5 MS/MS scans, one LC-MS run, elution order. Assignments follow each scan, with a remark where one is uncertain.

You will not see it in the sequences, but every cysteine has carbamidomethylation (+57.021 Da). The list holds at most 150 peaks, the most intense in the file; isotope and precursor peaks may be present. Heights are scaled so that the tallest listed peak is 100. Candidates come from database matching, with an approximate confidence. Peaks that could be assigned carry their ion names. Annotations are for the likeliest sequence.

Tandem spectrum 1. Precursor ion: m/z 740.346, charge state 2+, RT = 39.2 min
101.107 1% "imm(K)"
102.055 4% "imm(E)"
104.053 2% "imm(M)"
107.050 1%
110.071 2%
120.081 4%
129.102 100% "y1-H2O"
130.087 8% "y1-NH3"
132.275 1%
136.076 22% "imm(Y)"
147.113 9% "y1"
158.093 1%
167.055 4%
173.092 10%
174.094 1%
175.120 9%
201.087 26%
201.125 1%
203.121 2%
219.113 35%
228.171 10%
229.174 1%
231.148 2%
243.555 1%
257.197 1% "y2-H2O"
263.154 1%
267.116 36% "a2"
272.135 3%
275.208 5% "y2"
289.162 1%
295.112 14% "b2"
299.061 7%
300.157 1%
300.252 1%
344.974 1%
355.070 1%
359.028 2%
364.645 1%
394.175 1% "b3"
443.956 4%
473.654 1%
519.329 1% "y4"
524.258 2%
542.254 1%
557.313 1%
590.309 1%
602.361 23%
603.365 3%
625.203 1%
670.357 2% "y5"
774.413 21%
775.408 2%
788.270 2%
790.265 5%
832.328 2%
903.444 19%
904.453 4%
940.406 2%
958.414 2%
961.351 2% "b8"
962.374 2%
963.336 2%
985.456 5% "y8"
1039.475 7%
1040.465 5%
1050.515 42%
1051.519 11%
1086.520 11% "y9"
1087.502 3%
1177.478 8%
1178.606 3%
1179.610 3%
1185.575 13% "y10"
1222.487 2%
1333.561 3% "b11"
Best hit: YMVTAEDEMLKK and a sodium ion in place of a proton (+21.982 Da), position not fixed by the fragments (prob. 0.90)
Measured neutral mass: 1478.677 Da

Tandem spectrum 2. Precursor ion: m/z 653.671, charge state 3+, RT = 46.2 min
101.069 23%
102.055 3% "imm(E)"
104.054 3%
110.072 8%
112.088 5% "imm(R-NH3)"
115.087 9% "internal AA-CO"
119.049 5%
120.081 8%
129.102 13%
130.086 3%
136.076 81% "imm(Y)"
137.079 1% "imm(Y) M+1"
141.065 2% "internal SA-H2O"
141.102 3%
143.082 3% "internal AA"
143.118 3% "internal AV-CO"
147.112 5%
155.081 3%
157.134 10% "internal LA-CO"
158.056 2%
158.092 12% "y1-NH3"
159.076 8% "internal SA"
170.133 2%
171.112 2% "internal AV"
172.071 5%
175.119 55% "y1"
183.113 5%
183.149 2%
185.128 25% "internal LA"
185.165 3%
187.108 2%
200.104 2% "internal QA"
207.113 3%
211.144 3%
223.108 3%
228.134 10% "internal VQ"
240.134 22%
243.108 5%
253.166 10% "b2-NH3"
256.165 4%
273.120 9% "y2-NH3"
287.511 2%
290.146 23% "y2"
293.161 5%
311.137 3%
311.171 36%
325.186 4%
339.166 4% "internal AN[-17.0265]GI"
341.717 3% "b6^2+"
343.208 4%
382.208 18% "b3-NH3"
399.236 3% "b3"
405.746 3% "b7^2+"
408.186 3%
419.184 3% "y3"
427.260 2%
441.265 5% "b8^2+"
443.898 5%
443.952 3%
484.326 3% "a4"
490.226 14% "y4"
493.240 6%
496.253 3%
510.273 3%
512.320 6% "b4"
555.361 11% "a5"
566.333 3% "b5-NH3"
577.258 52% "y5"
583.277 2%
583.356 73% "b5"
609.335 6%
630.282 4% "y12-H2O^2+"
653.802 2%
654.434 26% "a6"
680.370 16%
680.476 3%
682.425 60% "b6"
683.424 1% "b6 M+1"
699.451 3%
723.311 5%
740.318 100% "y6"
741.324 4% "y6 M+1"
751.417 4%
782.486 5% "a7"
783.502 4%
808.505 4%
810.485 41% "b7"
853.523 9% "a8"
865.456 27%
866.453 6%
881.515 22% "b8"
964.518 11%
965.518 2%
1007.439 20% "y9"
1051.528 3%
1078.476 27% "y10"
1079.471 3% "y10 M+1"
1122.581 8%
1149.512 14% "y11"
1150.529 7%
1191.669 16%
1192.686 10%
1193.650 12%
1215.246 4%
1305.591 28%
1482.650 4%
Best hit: IRELAVQAAN[-17.0265]GIYSAEDR (prob. 0.35); alternatively LRELAVQAAN[-17.0265]GIYSAEDR (prob. 0.35); alternatively none of these (prob. 0.30)
I/L variants: identical fragment masses.
Measured neutral mass: 1957.991 Da

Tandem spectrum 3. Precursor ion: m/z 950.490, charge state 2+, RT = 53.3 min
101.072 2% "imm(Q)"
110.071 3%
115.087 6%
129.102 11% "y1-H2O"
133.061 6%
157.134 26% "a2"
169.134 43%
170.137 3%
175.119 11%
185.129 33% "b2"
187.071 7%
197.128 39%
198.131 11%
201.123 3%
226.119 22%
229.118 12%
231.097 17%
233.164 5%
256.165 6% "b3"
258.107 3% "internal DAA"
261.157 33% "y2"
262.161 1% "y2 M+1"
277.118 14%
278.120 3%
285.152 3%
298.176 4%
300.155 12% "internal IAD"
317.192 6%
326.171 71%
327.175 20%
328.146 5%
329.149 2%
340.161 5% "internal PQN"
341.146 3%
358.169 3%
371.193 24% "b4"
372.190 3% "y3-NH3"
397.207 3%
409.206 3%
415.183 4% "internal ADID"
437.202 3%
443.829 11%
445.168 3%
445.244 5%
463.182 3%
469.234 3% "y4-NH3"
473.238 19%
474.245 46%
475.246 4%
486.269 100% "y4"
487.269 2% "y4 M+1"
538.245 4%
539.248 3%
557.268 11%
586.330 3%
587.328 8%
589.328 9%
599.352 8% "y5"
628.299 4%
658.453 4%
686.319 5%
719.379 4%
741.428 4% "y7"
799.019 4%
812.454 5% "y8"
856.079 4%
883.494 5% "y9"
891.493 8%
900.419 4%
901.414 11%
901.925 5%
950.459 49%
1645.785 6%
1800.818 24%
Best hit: AIADIDAAM[+15.9949]QAAAALPQNK selected as M+1 (prob. 0.99)
Monoisotopic mass: 1897.9568 Da; Measured neutral mass: 1898.965 Da (M+1 peak)

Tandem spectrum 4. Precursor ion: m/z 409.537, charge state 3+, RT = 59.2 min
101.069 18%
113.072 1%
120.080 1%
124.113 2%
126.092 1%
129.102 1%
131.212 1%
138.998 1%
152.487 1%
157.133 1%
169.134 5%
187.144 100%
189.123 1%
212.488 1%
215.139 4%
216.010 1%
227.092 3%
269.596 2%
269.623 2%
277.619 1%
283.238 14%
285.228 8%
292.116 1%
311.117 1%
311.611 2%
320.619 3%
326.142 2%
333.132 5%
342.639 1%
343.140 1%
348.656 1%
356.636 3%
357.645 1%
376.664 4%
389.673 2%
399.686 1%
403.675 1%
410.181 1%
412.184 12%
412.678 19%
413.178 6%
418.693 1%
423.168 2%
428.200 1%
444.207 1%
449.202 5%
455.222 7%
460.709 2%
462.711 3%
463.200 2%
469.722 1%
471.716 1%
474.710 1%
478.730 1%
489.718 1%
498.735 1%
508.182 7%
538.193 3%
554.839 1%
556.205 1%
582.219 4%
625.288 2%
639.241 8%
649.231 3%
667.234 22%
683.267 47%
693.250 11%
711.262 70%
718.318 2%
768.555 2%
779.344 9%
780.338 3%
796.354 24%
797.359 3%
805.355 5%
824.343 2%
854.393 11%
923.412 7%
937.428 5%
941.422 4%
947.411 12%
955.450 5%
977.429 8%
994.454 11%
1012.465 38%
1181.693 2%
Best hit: no confident match
Measured neutral mass: 1225.589 Da

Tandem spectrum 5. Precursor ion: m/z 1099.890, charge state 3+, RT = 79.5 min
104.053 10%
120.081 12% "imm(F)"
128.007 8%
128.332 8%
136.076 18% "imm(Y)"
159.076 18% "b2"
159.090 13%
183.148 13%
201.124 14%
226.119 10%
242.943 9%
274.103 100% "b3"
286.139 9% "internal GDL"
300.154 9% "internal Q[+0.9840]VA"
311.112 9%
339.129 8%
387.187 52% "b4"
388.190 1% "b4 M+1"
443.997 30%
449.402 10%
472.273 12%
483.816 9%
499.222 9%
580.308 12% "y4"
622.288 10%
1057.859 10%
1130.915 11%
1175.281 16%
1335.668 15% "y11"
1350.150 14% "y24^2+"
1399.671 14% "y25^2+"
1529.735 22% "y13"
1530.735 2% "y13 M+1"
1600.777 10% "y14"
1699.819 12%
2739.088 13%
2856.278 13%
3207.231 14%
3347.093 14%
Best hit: TGDLIVYTSADSVFQ[+0.9840]VAGHEEVLGLDELYR (prob. 0.50); alternatively TGDLIVYTSADSVFQVAGHEEVLGLDELYR selected as M+1 (prob. 0.40)
The 1 Da shift has two readings: isotope or deamidation.
Measured neutral mass: 3296.648 Da

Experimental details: The digest was prepared with trypsin. The measurements were made on Q Exactive.